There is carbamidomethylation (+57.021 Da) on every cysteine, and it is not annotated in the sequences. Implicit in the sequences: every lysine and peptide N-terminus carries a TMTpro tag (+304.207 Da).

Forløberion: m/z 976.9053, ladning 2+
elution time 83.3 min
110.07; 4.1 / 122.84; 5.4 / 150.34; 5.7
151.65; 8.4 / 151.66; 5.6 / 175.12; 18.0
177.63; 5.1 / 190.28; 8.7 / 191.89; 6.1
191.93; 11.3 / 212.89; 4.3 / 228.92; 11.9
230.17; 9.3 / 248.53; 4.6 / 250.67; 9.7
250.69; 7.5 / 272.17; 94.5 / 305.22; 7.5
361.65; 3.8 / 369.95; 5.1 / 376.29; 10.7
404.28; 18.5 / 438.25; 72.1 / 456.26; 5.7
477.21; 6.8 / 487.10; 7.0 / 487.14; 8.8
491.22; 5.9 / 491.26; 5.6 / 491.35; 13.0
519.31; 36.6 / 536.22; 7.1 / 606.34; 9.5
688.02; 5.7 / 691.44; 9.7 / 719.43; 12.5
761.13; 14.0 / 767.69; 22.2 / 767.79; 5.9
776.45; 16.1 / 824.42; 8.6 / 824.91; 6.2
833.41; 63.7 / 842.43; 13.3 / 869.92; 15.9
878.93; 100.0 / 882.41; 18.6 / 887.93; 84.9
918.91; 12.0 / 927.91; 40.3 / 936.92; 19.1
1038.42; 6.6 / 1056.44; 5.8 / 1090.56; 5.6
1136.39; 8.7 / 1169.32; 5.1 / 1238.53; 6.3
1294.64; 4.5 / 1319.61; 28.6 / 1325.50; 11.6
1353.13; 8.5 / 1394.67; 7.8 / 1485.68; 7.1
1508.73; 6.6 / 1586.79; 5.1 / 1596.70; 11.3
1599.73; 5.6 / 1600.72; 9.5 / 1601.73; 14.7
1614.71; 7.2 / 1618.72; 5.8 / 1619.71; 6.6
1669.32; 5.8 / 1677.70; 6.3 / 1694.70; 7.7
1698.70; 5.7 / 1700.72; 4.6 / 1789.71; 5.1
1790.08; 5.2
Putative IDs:
1. VDSLGGPCCS(ph)PS(ph)PR (0.99)
Mods: phosphorylation on S10 and phosphorylation on S12
Precursor error: +3.3 ppm
Bonds covered: 9 of 13
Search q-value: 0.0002
Precursor neutral mass: 1951.796 Da
Labelled peaks:
- 175.12: y_1+
- 272.17: y_2+
- 536.22: y_4+
- 404.28: b_1+
- 519.31: b_2+
- 606.34: b_3+
- 719.43: b_4+
- 776.45: b_5+
- 1090.56: b_8+
- 438.25: y_4-H3PO4+
- 1319.61: b_10-H3PO4+
- 376.29: a_1+
- 691.44: a_4+
- 927.91: precursor-H3PO4++
- 305.22: intact tag

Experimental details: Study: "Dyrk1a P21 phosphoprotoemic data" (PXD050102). Taxonomy: Mus musculus. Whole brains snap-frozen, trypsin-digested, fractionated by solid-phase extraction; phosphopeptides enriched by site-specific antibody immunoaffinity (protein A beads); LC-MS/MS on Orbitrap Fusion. Sample conditions: material: whole brain; time: postnatal day 21; extract: phosphopeptide immunoaffinity enrichment. The protease used was trypsin. The mass spectrometer used was Orbitrap Fusion, with HCD as the fragmentation method.